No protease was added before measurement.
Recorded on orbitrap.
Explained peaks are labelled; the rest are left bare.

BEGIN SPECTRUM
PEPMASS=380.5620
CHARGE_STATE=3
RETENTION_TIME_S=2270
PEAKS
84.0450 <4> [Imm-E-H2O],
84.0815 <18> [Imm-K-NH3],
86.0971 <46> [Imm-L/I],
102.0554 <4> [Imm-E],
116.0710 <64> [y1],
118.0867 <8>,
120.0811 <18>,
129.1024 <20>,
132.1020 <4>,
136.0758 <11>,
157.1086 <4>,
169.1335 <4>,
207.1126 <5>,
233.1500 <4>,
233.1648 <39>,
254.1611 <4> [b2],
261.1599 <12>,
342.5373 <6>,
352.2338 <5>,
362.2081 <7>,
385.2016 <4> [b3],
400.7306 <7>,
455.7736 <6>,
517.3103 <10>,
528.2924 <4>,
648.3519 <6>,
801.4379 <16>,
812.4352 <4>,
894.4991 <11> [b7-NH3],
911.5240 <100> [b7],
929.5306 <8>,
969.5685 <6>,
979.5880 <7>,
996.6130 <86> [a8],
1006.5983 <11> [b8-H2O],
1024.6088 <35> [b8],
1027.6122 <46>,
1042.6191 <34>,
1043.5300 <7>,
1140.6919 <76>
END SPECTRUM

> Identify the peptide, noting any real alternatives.
RPMIERKIP (very strong)

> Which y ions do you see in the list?
y1.

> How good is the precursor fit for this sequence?
The calculated m/z is 380.5621, so the error is -0.3 ppm.

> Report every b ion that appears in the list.
b2, b3, b7 and b8.

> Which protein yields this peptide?
Dedicator of cytokinesis protein 8 (DOCK8, Q8NF50), residues 2058 to 2066.